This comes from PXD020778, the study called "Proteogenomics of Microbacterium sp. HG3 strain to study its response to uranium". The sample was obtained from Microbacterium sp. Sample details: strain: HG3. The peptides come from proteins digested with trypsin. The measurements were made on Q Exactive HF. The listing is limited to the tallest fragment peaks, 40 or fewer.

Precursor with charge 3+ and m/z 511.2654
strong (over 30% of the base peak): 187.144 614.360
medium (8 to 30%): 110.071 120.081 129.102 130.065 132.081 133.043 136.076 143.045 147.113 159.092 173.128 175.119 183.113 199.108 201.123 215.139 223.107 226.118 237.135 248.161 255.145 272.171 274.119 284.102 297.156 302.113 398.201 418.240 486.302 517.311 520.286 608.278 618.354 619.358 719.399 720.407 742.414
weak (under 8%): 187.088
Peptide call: TLSIC(cam)NTQGATIPR (90%)
Molecular formula: C63H110N20O22S
Theoretical neutral mass: 1530.7824 Da
Share of listed intensity explained: 37%
Bond coverage: 6 of 13
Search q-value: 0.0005
Precursor neutral mass: 1530.774 Da
Order taken from the database: T1-L2, S3-T7, G9-A10, T11-I12
Fragment assignments:
175.12: y1
272.17: y2
486.30: y4
614.36: y6
742.41: y7
215.14: b2
255.15: y2-NH3
187.14: a2
133.04: C(cam) immonium